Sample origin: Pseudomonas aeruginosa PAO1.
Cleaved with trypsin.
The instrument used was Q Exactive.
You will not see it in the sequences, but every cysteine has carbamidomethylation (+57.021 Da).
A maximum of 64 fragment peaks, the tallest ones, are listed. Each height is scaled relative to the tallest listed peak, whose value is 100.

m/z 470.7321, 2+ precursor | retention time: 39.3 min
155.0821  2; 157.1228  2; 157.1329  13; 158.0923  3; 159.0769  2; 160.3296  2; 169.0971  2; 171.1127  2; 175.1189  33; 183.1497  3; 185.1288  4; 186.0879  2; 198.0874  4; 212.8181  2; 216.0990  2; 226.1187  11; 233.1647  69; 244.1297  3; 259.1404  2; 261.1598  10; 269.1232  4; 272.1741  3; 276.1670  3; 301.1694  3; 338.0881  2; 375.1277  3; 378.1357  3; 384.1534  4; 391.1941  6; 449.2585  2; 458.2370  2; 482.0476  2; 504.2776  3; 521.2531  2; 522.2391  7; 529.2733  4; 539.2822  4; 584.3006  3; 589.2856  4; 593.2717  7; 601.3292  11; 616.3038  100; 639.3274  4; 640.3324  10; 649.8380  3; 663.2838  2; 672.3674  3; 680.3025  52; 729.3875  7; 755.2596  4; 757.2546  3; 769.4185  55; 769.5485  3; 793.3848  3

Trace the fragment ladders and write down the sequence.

Charge 2+ and m/z 470.7321 put the neutral mass of the precursor at 939.450 Da.

y ions: C-terminus first, starting mass water plus a proton (19.018):
y1 175.1189: +156.1011 = R
y(n) 522.2391: +347.1202 = a gap that this step does not resolve
y(n) 593.2717: +71.0326 = A
y(n) 680.3025: +87.0308 = S
y(n) 793.3848: +113.0823 = L/I
The whole peptide (MH+) lies 147.07 above the last y ion, matching F

These steps get as far as FLSA<gap 347.1202>R, leaving the gaps open. L stands for leucine or isoleucine, which have the same mass.

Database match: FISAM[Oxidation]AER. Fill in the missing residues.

M[Oxidation]AE weighs 347.115, for the gap of 347.1202.
The peptide's calculated mass is 939.448 Da.

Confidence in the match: very high, 99%
Ions assigned:
y6-CH4SO 616.3038
a2 233.1647
y6 680.3025
y1 175.1189
b2 261.1598
y5 593.2717
y4 522.2391
y7-CH4SO 729.3875
y5-CH4SO 529.2733
y1-NH3 158.0923
y7 793.3848
y4-CH4SO 458.2370